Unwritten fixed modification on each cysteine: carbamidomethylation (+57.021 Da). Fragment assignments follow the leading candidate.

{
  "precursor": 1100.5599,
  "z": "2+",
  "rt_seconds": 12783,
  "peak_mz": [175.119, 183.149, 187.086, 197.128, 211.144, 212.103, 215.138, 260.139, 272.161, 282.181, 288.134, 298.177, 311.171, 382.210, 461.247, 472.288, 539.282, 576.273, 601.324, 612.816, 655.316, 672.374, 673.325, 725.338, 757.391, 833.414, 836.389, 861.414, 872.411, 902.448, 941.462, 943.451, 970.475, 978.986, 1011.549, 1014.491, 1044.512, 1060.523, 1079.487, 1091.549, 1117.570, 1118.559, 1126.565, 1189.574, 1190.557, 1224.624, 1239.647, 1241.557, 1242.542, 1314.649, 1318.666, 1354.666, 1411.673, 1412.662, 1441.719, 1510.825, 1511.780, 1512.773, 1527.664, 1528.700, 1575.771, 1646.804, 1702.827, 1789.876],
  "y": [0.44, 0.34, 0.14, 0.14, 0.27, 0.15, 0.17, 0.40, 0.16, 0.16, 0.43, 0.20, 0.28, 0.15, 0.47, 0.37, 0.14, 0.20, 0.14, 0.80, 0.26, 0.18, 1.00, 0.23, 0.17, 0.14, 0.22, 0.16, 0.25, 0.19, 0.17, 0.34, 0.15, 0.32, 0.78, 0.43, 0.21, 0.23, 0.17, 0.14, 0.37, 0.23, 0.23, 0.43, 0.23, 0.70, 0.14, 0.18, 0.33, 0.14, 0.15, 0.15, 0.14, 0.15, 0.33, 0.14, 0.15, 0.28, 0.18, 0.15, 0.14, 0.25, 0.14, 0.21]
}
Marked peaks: 175.119 y_1 +R, 472.288 y_4 +PSL, 601.324 y_5 +E, 672.374 y_6 +A, 1011.549 y_9 +PLE, 1126.565 y_10 +D, 1239.647 y_11 +L, 1354.666 y_12 +D, 1441.719 y_13 +S, 1702.827 y_15 +NF, 1789.876 y_16 +S, 211.144 b_2 +LP, 298.177 b_3 +S, 1189.574 b_11, 943.451 b_9-H2O, 183.149 a_2, 1091.549 p-H2O++
Match: LPSISNFSDLDPLEAEPSLR (prob. 99%)
PTMs: none
Error: -0.3 ppm
Precursor neutral mass: 2199.105 Da
Order not fixed by the main ion series: L1-P2, N6-F7, P12-E14, P17-L19
Apparently also in the isolation window: EIPNVAEESLGNLDEMGIIR, charge 2, m/z 1100.05; its peaks: 833.414 y_7, 1117.570 y_10, 1575.771 y_14, 1646.804 y_15

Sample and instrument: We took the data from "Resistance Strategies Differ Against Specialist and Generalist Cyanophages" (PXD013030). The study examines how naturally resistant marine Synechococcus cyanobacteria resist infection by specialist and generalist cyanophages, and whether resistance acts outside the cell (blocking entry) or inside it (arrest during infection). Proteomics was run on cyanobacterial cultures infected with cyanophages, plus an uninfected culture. Sample conditions: organism: Synechococcus; treatment: cyanophage infection. The digesting enzyme was trypsin. Instrument used: Q Exactive. Fragmentation used: HCD.